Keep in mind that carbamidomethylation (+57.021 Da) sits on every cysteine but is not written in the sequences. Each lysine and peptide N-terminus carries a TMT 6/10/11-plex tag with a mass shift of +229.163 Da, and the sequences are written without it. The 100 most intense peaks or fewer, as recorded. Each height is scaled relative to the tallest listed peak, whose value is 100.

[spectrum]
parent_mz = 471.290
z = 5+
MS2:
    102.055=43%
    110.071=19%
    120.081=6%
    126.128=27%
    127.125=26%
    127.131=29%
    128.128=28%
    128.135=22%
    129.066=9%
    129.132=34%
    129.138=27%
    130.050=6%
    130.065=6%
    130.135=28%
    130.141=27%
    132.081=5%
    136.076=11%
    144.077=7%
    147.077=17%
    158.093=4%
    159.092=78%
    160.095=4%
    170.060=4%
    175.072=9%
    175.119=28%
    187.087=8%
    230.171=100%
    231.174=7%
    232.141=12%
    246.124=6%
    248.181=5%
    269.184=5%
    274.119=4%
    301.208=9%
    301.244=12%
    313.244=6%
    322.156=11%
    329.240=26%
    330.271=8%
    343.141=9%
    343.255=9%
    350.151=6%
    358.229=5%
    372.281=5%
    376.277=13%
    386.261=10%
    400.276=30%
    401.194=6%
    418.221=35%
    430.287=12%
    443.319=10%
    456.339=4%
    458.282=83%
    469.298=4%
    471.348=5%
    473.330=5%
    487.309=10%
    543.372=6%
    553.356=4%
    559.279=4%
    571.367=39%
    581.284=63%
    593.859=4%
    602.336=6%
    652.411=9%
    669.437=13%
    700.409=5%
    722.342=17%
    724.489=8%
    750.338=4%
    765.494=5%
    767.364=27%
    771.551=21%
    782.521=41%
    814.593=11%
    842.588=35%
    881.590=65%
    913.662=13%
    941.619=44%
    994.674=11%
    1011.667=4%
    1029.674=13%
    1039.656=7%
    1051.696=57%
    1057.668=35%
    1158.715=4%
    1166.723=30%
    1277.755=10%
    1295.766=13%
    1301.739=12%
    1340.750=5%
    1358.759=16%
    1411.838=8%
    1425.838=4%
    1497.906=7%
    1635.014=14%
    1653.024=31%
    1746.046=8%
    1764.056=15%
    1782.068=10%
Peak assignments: 175.12 -> y1, 669.44 -> y3, 782.52 -> y4, 881.59 -> y5, 994.67 -> y6, 1051.70 -> y7, 1166.72 -> y8, 1295.77 -> y9, 1653.02 -> y10, 1782.07 -> y11, 329.24 -> b1, 458.28 -> b2, 571.37 -> b3, 700.41 -> b4, 1057.67 -> b5, 593.86 -> b6^2, 1301.74 -> b7, 1358.76 -> b8, 158.09 -> y1-NH3, 652.41 -> y3-NH3, 765.49 -> y4-NH3, 1277.76 -> y9-H2O, 1635.01 -> y10-H2O, 1764.06 -> y11-H2O, 553.36 -> b3-H2O, 1039.66 -> b5-H2O, 1340.75 -> b8-H2O, 301.24 -> a1, 430.29 -> a2, 543.37 -> a3, 1029.67 -> a5, 469.30 -> int. EK-H2O, 487.31 -> int. EK, 602.34 -> int. KED, 102.06 -> immonium E, 110.07 -> immonium H, 230.17 -> tag ion, 126.13 -> reporter ion, 127.13 -> reporter ion, 127.13 -> reporter ion, 128.13 -> reporter ion, 128.14 -> reporter ion, 129.13 -> reporter ion, 129.14 -> reporter ion, 130.14 -> reporter ion, 130.14 -> reporter ion, 231.17 -> tag ion iso1
Rank 1: VELEKEDGLVLHKR
Estimated probability: 99%
Elemental formula: C97[13C]12H185N24[15N]3O29; Intensity explained: 61%; Backbone bonds with an ion: 12 of 13; Source protein: tRNA dimethylallyltransferase (TRIT1, Q9H3H1); Neutral mass: 2351.414 Da

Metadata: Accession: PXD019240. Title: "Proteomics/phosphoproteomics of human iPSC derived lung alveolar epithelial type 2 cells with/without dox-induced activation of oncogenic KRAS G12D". Species sampled: Homo sapiens. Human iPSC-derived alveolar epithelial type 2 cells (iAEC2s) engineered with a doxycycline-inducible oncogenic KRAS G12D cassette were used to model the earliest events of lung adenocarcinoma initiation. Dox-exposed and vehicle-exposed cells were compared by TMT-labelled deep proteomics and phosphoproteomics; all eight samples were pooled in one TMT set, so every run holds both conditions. The peptides come from proteins digested with trypsin. The experiment used Q Exactive HF-X as its mass spectrometer. Charge deconvolution was applied to those fragments whose charge was readable.